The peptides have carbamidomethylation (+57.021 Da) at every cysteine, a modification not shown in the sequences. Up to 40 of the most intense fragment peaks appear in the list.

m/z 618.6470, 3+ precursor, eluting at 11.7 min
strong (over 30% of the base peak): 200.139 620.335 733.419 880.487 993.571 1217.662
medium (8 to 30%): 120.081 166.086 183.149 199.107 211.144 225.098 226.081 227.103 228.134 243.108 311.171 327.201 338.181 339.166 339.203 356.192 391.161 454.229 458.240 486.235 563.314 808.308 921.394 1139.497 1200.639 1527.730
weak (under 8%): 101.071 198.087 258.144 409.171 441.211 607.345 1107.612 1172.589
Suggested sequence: NLVPEEADEHLFALEK (0.90)
Molecular formula: C83H128N20O28
Explained intensity: 19%
Backbone bonds with an ion: 4 of 15
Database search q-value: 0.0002
Residues the ladder does not order: N1-L2, P4-E6, A7-L11, F12-K16
Matched peaks: 607.345 = y5+ | 1172.589 = y10+ | 1527.730 = y13+ | 228.134 = b2+ | 327.201 = b3+ | 258.144 = y2-H2O+ | 200.139 = a2+ | 120.081 = imm F

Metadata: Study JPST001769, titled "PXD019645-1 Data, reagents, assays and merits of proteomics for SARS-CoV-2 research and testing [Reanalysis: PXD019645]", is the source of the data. Protein cleavage by trypsin. The peptides were measured on Orbitrap Fusion Lumos.